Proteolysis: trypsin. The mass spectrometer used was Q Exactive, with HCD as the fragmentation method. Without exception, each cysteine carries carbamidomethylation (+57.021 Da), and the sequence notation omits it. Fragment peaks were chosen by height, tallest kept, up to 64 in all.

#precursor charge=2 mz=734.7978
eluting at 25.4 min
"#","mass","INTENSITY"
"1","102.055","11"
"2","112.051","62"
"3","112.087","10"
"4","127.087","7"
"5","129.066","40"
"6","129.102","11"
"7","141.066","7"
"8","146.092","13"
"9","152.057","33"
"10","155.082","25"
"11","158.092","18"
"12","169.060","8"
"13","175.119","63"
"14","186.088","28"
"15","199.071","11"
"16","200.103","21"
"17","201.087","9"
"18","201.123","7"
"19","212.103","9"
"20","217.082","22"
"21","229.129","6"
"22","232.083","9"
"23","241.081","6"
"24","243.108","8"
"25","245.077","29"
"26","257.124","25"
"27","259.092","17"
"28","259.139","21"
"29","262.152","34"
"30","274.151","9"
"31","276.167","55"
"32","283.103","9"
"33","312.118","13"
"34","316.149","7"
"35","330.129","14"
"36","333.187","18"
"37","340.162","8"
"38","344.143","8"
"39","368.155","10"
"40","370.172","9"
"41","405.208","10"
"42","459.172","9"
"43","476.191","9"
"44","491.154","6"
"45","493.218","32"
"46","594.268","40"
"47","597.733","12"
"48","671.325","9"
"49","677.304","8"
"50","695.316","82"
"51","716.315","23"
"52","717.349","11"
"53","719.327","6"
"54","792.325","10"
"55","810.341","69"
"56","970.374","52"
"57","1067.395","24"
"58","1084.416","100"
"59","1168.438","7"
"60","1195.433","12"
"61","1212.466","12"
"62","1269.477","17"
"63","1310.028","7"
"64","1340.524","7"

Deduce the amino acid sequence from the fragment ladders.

Precursor at m/z 734.7978 and 2+, hence neutral mass 1467.581 Da.

y ladder from the C-terminus, baseline water + proton = 19.018:
y1 175.119: +156.101 = R
y2 262.152: +87.033 = S
y3 333.187: +71.035 = A
y4 493.218: +160.031 = C(+57.02)
y5 594.268: +101.050 = T
y6 695.316: +101.048 = T
y7 810.341: +115.025 = D
y8 970.374: +160.033 = C(+57.02)
y9 1084.416: +114.042 = N
y10 1212.466: +128.050 = Q
y 1340.524: +128.058 = a gap, perhaps Q, or A + G
What is left from the last y ion to MH+: 128.06 = a gap, perhaps Q, or A + G

The b series goes from the N-terminus, and its starting value is a proton (1.007):
b 129.066: +128.059 = a gap, perhaps Q, or A + G
b 200.103: +71.037 = A
b 257.124: +57.021 = G

Combined: [gap 128.059]AGQNCDTTCASR. These steps give only the mass of each gap.

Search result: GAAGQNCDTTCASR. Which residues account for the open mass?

Gap 128.059 -> GA (128.059)
The peptide's calculated mass is 1467.583 Da.

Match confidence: 99%
Peak annotations: 112.087 -> R-NH3 immonium, 129.066 -> b2, 158.092 -> y1-NH3, 175.119 -> y1, 186.088 -> internal GQ, 199.071 -> internal DT-H2O, 200.103 -> b3, 217.082 -> internal DT, 229.129 -> a4, 243.108 -> internal QN, 257.124 -> b4, 262.152 -> y2, 333.187 -> y3, 368.155 -> b5-NH3, 476.191 -> y4-NH3, 491.154 -> internal NCDT, 493.218 -> y4, 594.268 -> y5, 597.733 -> y10-H2O^2, 677.304 -> y6-H2O, 695.316 -> y6, 792.325 -> y7-H2O, 810.341 -> y7, 970.374 -> y8, 1067.395 -> y9-NH3, 1084.416 -> y9, 1195.433 -> y10-NH3, 1212.466 -> y10, 1340.524 -> y12